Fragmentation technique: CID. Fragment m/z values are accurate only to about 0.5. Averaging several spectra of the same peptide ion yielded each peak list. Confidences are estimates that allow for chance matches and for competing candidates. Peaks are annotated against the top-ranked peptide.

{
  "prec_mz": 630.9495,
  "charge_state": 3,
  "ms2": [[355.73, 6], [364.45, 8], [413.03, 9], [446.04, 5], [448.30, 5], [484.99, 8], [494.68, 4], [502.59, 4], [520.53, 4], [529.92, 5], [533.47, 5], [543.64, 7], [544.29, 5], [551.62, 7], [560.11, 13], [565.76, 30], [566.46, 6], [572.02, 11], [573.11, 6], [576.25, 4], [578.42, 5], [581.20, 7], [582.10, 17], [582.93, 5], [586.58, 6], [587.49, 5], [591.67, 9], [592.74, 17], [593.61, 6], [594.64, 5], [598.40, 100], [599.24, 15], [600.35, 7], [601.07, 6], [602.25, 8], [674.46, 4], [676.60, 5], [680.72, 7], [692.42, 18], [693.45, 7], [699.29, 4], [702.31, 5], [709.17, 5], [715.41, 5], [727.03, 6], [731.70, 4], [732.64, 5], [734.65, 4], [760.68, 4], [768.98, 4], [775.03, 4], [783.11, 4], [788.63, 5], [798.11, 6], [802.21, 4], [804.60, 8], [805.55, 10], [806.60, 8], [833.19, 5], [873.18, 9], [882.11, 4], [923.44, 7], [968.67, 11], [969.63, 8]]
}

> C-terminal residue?
That is lysine (K).

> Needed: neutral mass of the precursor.
From (m/z − 1.00728) × 3 we get 1889.827 Da.

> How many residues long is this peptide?
The peptide has 14 residues.

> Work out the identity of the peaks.
y4 = 578.42, p-H3PO4+++ = 598.40, y5-H2O = 674.46, y5 = 692.42, y5 M+1 = 693.45, y12-H3PO4++ = 768.98, y6 = 805.55, b13++ or y13-H2O++ = 873.18, b7 = 923.44, y7 = 968.67, y7 M+1 = 969.63

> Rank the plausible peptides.
KKS(ph)S(ph)NFAYLNFFHK
Posterior probability: 0.95

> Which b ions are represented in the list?
b7.

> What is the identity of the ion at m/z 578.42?
For m/z 578.42, the assignment is y4: the last 4 residues (FFHK), charge 1+.